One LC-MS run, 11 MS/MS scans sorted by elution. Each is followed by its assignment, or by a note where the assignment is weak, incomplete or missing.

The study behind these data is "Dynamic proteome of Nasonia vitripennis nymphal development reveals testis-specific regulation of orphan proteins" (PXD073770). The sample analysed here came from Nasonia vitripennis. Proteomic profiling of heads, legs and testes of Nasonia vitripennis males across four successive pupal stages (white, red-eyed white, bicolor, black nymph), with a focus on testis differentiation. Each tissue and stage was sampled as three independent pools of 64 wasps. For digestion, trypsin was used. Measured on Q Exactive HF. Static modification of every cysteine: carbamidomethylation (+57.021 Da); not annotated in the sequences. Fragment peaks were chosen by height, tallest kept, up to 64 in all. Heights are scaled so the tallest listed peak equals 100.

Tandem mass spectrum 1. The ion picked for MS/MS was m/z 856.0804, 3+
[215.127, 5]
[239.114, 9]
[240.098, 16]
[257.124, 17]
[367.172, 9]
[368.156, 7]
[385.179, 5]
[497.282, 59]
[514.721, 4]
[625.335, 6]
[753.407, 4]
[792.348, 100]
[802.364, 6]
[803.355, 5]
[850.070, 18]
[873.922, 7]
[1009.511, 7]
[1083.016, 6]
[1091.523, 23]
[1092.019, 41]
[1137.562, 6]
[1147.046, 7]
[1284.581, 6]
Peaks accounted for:
497.28: y4+
625.34: y5+ +Q
753.41: y6+ +Q
1009.51: y8+ +QQ
1137.56: y9+ +Q
873.92: y14++
1091.52: y19++
257.12: b2+ +QQ
385.18: b3+ +Q
1083.02: y19-NH3++
1147.05: y20-NH3++
239.11: b2-H2O+
240.10: b2-NH3+
367.17: b3-H2O+
368.16: b3-NH3+
802.36: b8-H2O+
803.36: b8-NH3+
514.72: b10-NH3++
1284.58: b12-NH3+
850.07: precursor-H2O+++
1092.02: y19++ isotope
Proposed sequence: QQQPSGGHPQQQQQQQQQPPQR (probable, 90%)
Calculated monoisotopic mass: 2565.2181 Da
Bonds covered: 8 of 21
Precursor neutral mass: 2565.219 Da

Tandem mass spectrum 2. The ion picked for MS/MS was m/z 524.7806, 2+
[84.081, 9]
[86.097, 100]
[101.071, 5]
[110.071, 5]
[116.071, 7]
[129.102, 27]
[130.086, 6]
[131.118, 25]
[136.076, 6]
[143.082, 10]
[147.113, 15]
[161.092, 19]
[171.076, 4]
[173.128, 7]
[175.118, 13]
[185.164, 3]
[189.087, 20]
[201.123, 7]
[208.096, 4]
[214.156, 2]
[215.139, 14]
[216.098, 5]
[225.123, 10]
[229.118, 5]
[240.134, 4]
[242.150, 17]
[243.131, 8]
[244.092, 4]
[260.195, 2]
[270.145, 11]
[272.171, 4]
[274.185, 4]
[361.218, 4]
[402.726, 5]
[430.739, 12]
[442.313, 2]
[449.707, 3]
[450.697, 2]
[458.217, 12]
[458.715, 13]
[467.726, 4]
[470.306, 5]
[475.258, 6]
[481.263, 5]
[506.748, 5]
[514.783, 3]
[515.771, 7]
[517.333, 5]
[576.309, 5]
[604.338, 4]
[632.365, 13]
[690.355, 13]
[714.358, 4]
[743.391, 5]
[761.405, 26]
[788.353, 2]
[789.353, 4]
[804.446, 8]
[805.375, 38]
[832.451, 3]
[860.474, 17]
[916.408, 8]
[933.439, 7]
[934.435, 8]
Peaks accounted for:
147.11: y1+ +K
260.20: y2+ +I
517.33: y4+ +EK
632.37: y5+ +D
761.41: y6+ +E
860.47: y7+ +V
430.74: y7++
481.26: y8++ +T
189.09: b2+ +ST
789.35: b7+
129.10: y1-H2O+
130.09: y1-NH3+
743.39: y6-H2O+
171.08: b2-H2O+
270.15: b3-H2O+
161.09: a2+
515.77: precursor-H2O++
173.13: int(TV-CO)
201.12: int(TV)
229.12: int(VE)
84.08: imm. K-NH3
86.10: imm. L/I
Proposed sequence: STVEDEKIK (possible, 50%); else STVEDEKLK (possible, 50%)
I/L variants: identical fragment masses.
Precursor neutral mass: 1047.547 Da

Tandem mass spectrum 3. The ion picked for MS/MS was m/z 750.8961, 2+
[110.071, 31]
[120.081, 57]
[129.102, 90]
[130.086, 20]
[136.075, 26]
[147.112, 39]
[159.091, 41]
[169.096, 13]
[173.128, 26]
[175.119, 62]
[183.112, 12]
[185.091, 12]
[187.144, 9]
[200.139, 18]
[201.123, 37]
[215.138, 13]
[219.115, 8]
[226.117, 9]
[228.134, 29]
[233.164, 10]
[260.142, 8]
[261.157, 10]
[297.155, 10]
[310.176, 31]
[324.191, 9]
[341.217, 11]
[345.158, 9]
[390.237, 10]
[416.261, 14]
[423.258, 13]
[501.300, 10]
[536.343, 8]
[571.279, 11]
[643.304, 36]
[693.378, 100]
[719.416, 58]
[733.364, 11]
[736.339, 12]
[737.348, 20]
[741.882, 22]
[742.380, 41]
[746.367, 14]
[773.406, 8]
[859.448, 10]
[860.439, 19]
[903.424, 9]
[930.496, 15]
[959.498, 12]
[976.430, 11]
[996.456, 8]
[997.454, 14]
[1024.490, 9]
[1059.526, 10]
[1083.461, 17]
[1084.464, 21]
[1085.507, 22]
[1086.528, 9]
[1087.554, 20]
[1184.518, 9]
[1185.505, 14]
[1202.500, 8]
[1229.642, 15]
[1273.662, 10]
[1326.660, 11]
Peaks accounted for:
175.12: y1+ +R
416.26: y3+ +LQ
746.37: y7+
859.45: y8+ +L
930.50: y9+ +A
1059.53: y10+ +E
1229.64: y12+ +GI
693.38: y13++ +R
571.28: b5+
1085.51: b11+
1326.66: b13+ +LQ
741.88: precursor-H2O++
742.38: precursor-NH3++
Proposed sequence: DRGIEALSGGELQR (probable, 90%)
Calculated monoisotopic mass: 1499.7692 Da
Bonds covered: 8 of 13
Species: Nasonia vitripennis
Precursor neutral mass: 1499.778 Da

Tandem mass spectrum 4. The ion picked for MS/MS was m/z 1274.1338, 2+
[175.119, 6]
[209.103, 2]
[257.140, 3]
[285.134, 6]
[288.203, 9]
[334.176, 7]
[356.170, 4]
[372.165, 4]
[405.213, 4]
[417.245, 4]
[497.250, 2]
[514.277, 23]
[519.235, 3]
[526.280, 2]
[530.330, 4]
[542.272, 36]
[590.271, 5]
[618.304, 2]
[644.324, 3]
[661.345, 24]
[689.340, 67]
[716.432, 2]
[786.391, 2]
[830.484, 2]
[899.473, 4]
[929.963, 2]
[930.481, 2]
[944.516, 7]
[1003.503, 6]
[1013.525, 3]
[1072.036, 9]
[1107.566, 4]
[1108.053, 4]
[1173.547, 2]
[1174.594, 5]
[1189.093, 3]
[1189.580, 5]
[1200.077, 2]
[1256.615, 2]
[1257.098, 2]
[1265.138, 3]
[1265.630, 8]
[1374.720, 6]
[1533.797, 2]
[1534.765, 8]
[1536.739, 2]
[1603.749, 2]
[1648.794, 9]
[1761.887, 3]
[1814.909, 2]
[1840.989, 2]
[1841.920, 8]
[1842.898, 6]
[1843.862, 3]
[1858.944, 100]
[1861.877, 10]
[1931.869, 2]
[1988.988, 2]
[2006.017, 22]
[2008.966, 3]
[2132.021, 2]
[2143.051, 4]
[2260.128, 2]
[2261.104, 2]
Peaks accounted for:
175.12: y1+ +R
288.20: y2+ +I
417.25: y3+ +E
530.33: y4+ +I
716.43: y6+ +SV
830.48: y7+ +N
944.52: y8+ +N
1174.59: y10+ +TE
1374.72: y12+ +VT
1534.77: y13+ +C
1648.79: y14+ +N
1761.89: y15+ +I
1858.94: y16+ +P
929.96: y16++
2006.02: y17+ +F
1003.50: y17++
2143.05: y18+ +H
1072.04: y18++
1107.57: y19++ +A
1189.09: y20++ +Y
334.18: b3+ +AVY
405.21: b4+ +A
542.27: b5+ +H
689.34: b6+ +F
786.39: b7+ +P
899.47: b8+ +I
1013.53: b9+ +N
1173.55: b10+ +C
1603.75: b14+
1841.92: y16-NH3+
1988.99: y17-NH3+
514.28: a5+
661.35: a6+
1265.14: precursor-H2O++
1265.63: precursor-NH3++
209.10: int(AH)
257.14: int(HF-CO)
285.13: int(HF)
356.17: int(AHF)
372.17: int(YAH)
519.24: int(YAHF)
Proposed sequence: AVYAHFPINCVTTENNSVIEIR (confident, 99%)
Calculated monoisotopic mass: 2546.2588 Da
Bonds covered: 17 of 21
Species: Nasonia vitripennis
Precursor neutral mass: 2546.253 Da

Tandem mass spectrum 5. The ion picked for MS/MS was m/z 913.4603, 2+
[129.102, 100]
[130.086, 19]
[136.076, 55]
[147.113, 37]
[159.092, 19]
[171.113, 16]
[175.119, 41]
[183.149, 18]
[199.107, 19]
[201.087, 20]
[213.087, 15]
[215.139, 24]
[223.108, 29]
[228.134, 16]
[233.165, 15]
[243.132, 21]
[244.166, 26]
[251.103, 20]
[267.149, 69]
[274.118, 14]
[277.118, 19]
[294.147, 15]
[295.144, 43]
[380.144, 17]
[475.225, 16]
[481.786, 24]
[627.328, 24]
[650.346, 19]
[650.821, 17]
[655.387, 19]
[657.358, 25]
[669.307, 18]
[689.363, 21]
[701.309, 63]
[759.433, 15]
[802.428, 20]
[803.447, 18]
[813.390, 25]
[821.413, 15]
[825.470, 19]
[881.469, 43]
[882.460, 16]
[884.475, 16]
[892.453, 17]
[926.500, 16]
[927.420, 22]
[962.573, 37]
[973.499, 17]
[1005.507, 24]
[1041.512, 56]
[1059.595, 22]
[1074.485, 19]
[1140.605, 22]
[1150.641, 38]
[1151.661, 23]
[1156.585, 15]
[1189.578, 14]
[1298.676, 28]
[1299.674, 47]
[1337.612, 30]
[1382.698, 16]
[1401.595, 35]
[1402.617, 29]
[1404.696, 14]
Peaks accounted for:
147.11: y1+ +K
294.15: y2+ +M[Oxidation]
892.45: y7+
1382.70: y11+
821.41: b7+
129.10: y1-H2O+
130.09: y1-NH3+
277.12: y2-NH3+
881.47: precursor-CH4SO++
Proposed sequence: KTDVTFELVEELQM[Oxidation]K (probable, 90%)
Calculated monoisotopic mass: 1824.9179 Da
Bonds covered: 5 of 14
Precursor neutral mass: 1824.906 Da

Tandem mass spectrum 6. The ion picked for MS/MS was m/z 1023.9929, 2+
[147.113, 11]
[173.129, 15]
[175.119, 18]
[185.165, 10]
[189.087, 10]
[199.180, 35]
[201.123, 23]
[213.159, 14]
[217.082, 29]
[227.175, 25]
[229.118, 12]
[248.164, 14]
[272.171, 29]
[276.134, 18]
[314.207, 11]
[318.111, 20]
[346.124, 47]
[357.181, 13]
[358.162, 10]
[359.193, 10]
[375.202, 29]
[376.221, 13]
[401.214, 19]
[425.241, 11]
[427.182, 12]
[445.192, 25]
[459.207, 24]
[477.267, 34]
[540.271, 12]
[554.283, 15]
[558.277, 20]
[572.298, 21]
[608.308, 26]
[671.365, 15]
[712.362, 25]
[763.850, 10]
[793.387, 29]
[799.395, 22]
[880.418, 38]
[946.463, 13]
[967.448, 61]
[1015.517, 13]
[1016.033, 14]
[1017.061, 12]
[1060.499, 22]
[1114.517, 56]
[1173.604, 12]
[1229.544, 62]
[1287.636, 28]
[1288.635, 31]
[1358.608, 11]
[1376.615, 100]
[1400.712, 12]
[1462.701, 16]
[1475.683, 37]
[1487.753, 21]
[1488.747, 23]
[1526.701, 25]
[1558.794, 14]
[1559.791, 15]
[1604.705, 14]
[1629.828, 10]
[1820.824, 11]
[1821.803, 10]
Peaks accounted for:
147.11: y1+ +K
248.16: y2+ +T
376.22: y3+ +Q
477.27: y4+ +T
608.31: y5+ +M
793.39: y7+ +GQ
880.42: y8+ +S
967.45: y9+ +S
1114.52: y10+ +F
1229.54: y11+ +D
1376.62: y12+ +F
1475.68: y13+ +V
1604.71: y14+ +E
1820.82: y16+ +SE
227.18: b2+ +LL
314.21: b3+ +S
572.30: b5+ +EE
671.37: b6+ +V
359.19: y3-NH3+
1358.61: y12-H2O+
425.24: b4-H2O+
554.28: b5-H2O+
199.18: a2+
173.13: int(LS-CO)
189.09: int(SE-CO)
201.12: int(LS)
217.08: int(SE)
229.12: int(EV)
346.12: int(SEE)
358.16: int(EEV)
445.19: int(SEEV)
459.21: int(LSEE)
Proposed sequence: LLSEEVFDFSSGQMTQTK (confident, 99%)
Calculated monoisotopic mass: 2045.9616 Da
Bonds covered: 15 of 17
Species: Nasonia vitripennis
Precursor neutral mass: 2045.971 Da

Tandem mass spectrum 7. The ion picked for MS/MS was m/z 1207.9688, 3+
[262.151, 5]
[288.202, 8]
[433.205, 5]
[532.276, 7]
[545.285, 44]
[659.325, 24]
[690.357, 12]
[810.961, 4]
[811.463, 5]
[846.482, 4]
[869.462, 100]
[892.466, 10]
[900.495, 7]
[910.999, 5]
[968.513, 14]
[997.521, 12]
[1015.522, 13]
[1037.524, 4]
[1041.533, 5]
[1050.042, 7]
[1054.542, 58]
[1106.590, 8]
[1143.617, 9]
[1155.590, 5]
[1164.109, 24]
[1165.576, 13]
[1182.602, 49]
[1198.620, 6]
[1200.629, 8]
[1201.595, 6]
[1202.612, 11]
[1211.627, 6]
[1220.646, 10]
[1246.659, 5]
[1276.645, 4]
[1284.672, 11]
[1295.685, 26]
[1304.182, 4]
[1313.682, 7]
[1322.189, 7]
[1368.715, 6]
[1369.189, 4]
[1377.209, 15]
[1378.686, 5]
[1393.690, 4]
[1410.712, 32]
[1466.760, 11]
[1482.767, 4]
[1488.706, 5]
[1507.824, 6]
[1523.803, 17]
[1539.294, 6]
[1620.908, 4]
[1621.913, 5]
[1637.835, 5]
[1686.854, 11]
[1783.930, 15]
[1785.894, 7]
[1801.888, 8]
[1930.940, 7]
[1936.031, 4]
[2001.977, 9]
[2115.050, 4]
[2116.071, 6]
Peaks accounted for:
262.15: y2+ +SR
545.29: y4+ +PW
659.33: y5+ +N
869.46: y7+ +PI
997.52: y8+ +Q
1054.54: y9+ +G
1182.60: y10+ +Q
1295.69: y11+ +I
1410.71: y12+ +D
1523.80: y13+ +L
1686.85: y14+ +Y
1801.89: y15+ +D
1930.94: y16+ +E
2001.98: y17+ +A
2115.05: y18+ +L
1211.63: y21++ +PPI
1304.18: y23++ +KG
1466.76: y26++ +PID
690.36: b7+
900.50: b9+ +PI
1015.52: b10+ +D
1143.62: b11+ +K
1200.63: b12+ +G
1507.82: b15+ +PPI
1620.91: b16+ +L
810.96: b16++
846.48: b17++ +A
911.00: b18++ +E
1936.03: b19+ +D
968.51: b19++
1050.04: b20++ +Y
1106.59: b21++ +L
1164.11: b22++ +D
1220.65: b23++ +I
1284.67: b24++ +Q
1377.21: b26++ +GQ
1539.29: b29++ +PIN
1037.52: y9-NH3+
1165.58: y10-NH3+
1393.69: y12-NH3+
1202.61: y21-H2O++
1041.53: b20-NH3++
1155.59: b22-NH3++
811.46: b16++ isotope
1621.91: b16+ isotope
2116.07: y18+ isotope
Proposed sequence: VFNGSGKPIDKGPPILAEDYLDIQGQPINPWSR (probable, 90%)
Calculated monoisotopic mass: 3620.8627 Da
Bonds covered: 20 of 32
Species: Nasonia vitripennis
Precursor neutral mass: 3620.885 Da

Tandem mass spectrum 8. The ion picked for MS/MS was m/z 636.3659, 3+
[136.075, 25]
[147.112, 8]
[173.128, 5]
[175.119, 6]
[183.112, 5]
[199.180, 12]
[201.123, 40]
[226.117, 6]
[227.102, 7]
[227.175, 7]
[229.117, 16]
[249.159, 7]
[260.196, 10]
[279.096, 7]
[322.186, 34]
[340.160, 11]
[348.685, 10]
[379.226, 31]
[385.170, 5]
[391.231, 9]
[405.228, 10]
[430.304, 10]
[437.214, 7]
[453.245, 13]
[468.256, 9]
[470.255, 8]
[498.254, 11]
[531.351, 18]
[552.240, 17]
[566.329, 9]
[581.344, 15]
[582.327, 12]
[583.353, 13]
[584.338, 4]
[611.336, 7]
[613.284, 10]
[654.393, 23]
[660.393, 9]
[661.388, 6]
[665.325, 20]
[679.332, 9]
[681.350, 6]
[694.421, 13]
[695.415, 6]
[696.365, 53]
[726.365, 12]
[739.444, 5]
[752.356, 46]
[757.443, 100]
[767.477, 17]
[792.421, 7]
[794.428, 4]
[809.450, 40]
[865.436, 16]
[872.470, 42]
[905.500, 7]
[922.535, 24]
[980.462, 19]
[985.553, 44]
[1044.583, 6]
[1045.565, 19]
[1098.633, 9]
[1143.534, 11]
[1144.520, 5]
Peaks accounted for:
147.11: y1+ +K
260.20: y2+ +L
430.30: y4+ +GI
531.35: y5+ +T
660.39: y6+ +E
757.44: y7+ +P
379.23: y7++
872.47: y8+ +D
985.55: y9+ +L
1098.63: y10+ +L
229.12: b2+ +DI
582.33: b5+ +KPQ
696.37: b6+ +N
348.69: b6++
809.45: b7+ +L
405.23: b7++
922.54: b8+ +L
322.19: y6-NH3++
679.33: b6-NH3+
792.42: b7-NH3+
905.50: b8-NH3+
201.12: a2+
199.18: int(LL-CO)
226.12: int(PQ)
227.10: int(PE)
227.18: int(LL)
340.16: int(PQN)
385.17: int(PETG)
453.25: int(PQNL)
468.26: int(KPQN)
498.25: int(PETGI)
566.33: int(PQNLL)
611.34: int(PETGIL)
Proposed sequence: DIKPQNLLLDPETGILK (confident, 99%)
Calculated monoisotopic mass: 1906.0775 Da
Bonds covered: 12 of 16
Species: Nasonia vitripennis
Precursor neutral mass: 1906.076 Da
Probable co-eluting peptide: AKGLGGVAIYDLSLDDFR (3+), giving y1+ 175.12, y3+ 437.21, y4+ 552.24, b7+ 583.35, b8+ 654.39, y5+ 665.33, y6+ 752.36, b9+ 767.48, y7+ 865.44, y8+ 980.46, b11+ 1045.57, y9+ 1143.53

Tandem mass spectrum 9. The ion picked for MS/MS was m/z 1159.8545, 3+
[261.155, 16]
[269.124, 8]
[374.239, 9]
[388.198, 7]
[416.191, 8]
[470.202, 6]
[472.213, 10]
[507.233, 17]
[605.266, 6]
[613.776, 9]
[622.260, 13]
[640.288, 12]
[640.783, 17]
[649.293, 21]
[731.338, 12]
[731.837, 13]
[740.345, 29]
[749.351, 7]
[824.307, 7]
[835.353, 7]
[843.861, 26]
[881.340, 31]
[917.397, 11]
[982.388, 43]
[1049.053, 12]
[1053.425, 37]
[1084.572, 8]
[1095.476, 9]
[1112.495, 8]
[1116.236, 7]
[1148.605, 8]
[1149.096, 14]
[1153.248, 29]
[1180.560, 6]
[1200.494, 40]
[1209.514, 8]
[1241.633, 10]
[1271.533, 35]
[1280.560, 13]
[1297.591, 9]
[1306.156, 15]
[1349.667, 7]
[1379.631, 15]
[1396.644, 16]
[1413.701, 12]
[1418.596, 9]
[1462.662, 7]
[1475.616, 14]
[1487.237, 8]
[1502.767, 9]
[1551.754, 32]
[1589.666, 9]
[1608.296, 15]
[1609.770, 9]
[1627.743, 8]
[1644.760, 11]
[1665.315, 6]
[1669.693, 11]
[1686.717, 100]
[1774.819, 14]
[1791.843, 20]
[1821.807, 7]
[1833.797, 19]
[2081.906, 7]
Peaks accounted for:
507.23: y4+
622.26: y5+ +D
881.34: y8+ +GSD
982.39: y9+ +T
1053.43: y10+ +A
1200.49: y11+ +F
1271.53: y12+ +A
1418.60: y13+ +F
1475.62: y14+ +G
1589.67: y15+ +N
1686.72: y16+ +P
843.86: y16++
1833.80: y17+ +F
917.40: y17++
2081.91: y19+ +TF
1112.50: b10+
613.78: b11++ +N
1297.59: b12+ +A
649.29: b12++
1396.64: b13+ +V
749.35: b14++ +T
1644.76: b15+ +F
1791.84: b16+ +F
1669.69: y16-NH3+
835.35: y16-NH3++
1095.48: b10-NH3+
1209.51: b11-NH3+
605.27: b11-NH3++
1280.56: b12-NH3+
640.29: b12-H2O++
640.78: b12-NH3++
1379.63: b13-NH3+
740.35: b14-H2O++
1627.74: b15-NH3+
1774.82: b16-NH3+
269.12: int(PNG)
416.19: int(FPNG)
Proposed sequence: QTFPGHESDINAVTFFPNGFAFATGSDDATCR (confident, 99%)
Calculated monoisotopic mass: 3476.5368 Da
Bonds covered: 17 of 31
Precursor neutral mass: 3476.542 Da

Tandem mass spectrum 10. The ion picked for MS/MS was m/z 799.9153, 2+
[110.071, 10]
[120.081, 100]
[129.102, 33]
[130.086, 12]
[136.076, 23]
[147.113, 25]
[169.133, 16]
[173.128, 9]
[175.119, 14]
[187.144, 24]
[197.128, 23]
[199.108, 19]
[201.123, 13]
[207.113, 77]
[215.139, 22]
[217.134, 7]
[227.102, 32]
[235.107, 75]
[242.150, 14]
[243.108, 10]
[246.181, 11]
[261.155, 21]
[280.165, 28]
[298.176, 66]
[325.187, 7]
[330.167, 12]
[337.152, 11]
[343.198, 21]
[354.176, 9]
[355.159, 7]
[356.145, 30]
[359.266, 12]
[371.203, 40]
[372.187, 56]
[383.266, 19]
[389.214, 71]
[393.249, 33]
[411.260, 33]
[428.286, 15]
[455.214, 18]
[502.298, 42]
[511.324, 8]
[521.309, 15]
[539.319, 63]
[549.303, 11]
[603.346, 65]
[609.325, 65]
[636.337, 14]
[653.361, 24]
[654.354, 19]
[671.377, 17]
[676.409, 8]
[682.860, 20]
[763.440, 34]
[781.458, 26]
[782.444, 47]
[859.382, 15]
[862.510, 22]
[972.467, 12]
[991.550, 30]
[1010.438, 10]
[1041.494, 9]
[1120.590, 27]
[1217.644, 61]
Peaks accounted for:
147.11: y1+ +K
246.18: y2+ +V
359.27: y3+ +L
676.41: y6+ +SMV
763.44: y7+ +S
862.51: y8+ +V
991.55: y9+ +E
1120.59: y10+ +E
1217.64: y11+ +P
609.33: y11++
682.86: y12++ +F
235.11: b2+ +SF
1010.44: b9+
129.10: y1-H2O+
130.09: y1-NH3+
207.11: a2+
356.15: int(PEE)
455.21: int(PEEV)
120.08: imm. F
Proposed sequence: SFFPEEVSSMVLVK (probable, 90%)
Calculated monoisotopic mass: 1597.8062 Da
Bonds covered: 11 of 13
Species: Nasonia vitripennis
Precursor neutral mass: 1597.816 Da

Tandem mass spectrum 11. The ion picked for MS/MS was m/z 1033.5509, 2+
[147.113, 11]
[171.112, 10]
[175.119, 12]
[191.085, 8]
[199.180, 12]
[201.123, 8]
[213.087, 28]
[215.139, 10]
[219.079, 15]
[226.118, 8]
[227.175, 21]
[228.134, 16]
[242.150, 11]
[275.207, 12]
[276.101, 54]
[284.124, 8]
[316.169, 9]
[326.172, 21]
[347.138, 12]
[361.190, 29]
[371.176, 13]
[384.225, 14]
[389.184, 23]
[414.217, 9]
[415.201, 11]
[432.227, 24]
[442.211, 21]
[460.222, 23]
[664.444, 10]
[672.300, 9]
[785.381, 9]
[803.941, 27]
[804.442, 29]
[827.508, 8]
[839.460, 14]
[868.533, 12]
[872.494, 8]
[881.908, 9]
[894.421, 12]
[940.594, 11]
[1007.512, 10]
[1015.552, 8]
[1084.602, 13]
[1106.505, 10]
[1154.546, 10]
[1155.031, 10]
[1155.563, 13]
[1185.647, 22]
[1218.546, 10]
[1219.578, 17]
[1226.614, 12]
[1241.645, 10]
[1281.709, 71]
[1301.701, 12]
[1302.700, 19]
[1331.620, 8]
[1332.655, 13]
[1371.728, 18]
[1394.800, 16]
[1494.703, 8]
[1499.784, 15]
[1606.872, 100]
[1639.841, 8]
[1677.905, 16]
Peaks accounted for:
147.11: y1+ +K
275.21: y2+ +K
664.44: y5+ +YLI
827.51: y6+ +Y
940.59: y7+ +L
1281.71: y10+ +PED
1394.80: y11+ +L
1606.87: y13+ +PD
803.94: y13++
1677.91: y14+ +A
839.46: y14++
219.08: b2+ +SM
276.10: b3+ +G
389.18: b4+ +L
460.22: b5+ +A
672.30: b7+ +PD
785.38: b8+ +L
371.18: b4-H2O+
442.21: b5-H2O+
191.09: a2+
361.19: a4+
432.23: a5+
171.11: int(GL)
199.18: int(LI-CO)
213.09: int(PD)
227.18: int(LI)
242.15: int(GLA)
284.12: int(APD)
326.17: int(PDL)
804.44: y13++ isotope
Proposed sequence: SMGLAPDLPEDLYYLIKK (confident, 99%)
Calculated monoisotopic mass: 2065.0806 Da
Bonds covered: 11 of 17
Species: Nasonia vitripennis
Precursor neutral mass: 2065.087 Da